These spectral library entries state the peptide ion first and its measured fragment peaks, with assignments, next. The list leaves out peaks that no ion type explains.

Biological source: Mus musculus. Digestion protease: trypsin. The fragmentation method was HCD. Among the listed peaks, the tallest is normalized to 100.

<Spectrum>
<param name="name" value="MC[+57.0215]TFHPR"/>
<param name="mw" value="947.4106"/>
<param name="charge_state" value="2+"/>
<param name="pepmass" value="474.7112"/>
<mz_array>110.072 657.349 104.053 272.173 817.381 175.120 556.300 409.232 409.195 292.080 522.189 158.093 112.087 133.044 320.174</mz_array>
<intensity_array>100 87 70 54 50 40 36 26 14 14 13 9 9 9 8</intensity_array>
<assignment>"Imm-H" "y5" "Imm-M" "y2" "y6" "y1" "y4" "y3" "y6^2" "b2" "b4-H2O" "y1-NH3" "Imm-R-NH3" "Imm-C(cam)" "y5-H2O^2"</assignment>
</Spectrum>
Certainty: very strong, 99%

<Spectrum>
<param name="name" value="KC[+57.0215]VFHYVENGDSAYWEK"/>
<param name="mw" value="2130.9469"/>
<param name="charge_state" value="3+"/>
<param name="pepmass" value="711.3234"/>
<mz_array>136.076 672.330 129.102 336.668 110.071 159.092 418.200 462.236 1198.503 147.113 1069.460 783.369 955.417 625.299 258.145 276.156 535.271 1297.573 835.394 130.086 235.145 655.304 532.256 467.735 328.155 644.335 898.395 1181.482 754.338 102.055 696.339 544.235 120.081 1002.435 285.135 934.463 1180.492 718.818 409.687 1460.635 745.331 260.107 675.301 384.204 101.107 993.923 799.352 407.175 272.107 547.267 350.151 316.130 289.133 589.279 263.139</mz_array>
<intensity_array>100 57 50 40 33 30 24 23 21 19 17 16 15 15 14 14 12 11 11 11 9 8 7 7 7 7 7 7 7 6 6 6 6 6 6 6 6 6 5 5 5 5 5 5 4 4 4 4 4 4 4 4 3 3 3</intensity_array>
<assignment>"Imm-Y" "b5" "y1-H2O" "b5^2" "Imm-H" "Imm-W" "b6^2" "y3" "y10" "y1" "y9" "y6" "y8" "y4" "y2-H2O" "y2" "b4" "y11" "b6" "y1-NH3" "internal YV-CO" "b5-NH3" "b8^2" "b7^2" "b5-NH3^2" "a5" "y7" "y10-NH3" "b13^2" "Imm-E" "y5" "internal C[+57.0215]VFH" "Imm-F" "y16^2" "internal FH" "b7" "y10-H2O" "b12^2" "b6-NH3^2" "y12" "b13-H2O^2" "internal C[+57.0215]V" "b11^2" "internal VFH" "a1" "y16-NH3^2" "y13^2" "internal C[+57.0215]VF" "b2-NH3" "internal VFHY" "internal YW" "internal WE" "b2" "b9^2" "internal YV"</assignment>
</Spectrum>
Certainty: very strong, 99%